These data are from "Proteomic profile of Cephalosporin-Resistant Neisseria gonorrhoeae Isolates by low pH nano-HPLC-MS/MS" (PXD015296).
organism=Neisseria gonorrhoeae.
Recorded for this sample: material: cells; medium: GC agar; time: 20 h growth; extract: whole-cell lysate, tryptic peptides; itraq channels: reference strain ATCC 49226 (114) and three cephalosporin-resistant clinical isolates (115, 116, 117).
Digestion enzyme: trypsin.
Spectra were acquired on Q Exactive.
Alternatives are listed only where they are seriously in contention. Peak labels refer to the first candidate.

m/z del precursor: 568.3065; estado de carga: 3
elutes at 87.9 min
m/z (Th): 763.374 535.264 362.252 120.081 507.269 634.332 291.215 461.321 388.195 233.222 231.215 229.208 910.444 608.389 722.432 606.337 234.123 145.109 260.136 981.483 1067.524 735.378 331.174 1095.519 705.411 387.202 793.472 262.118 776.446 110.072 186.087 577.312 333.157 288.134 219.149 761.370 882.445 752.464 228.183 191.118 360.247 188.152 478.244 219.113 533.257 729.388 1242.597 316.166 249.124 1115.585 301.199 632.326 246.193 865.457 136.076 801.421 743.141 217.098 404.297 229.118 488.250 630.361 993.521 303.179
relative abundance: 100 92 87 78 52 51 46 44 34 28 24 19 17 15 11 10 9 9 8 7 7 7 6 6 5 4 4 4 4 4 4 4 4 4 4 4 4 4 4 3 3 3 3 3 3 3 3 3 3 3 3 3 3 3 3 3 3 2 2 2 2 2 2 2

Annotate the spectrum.
ion	m/z
y1	291.215
y2	362.252
y3	461.321
y4	608.389
y5	722.432
y6	793.472
b1	260.136
b2	331.174
b3	388.195
b4	535.264
b5	634.332
b6	763.374
b7	910.444
b8	981.483
b9	1095.519
b10	1242.597
y5-17	705.411
y6-17	776.446
a2	303.179
a4	507.269
a5	606.337
a6	735.378
a7	882.445
a9	1067.524
internal AN	186.087
internal FA-28	191.118
internal FA	219.113
internal VE	229.118
internal NF-28	234.123
internal NF	262.118
internal FAN	333.157
Imm-F	120.081
tag ion	145.109

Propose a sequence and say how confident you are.
1. [iTRAQ4plex]-DAGFVEFANFVAK[iTRAQ4plex] 0.99

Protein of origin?
Elongation factor Ts (tsf, Q5F5F4), residues 86 to 98.

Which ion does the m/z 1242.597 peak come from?
The ion observed at m/z 1242.597 is b10. It represents the first 10 residues (DAGFVEFANF), charge 1+.

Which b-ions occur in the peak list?
b1, b2, b3, b4, b5, b6, b7, b8, b9 and b10.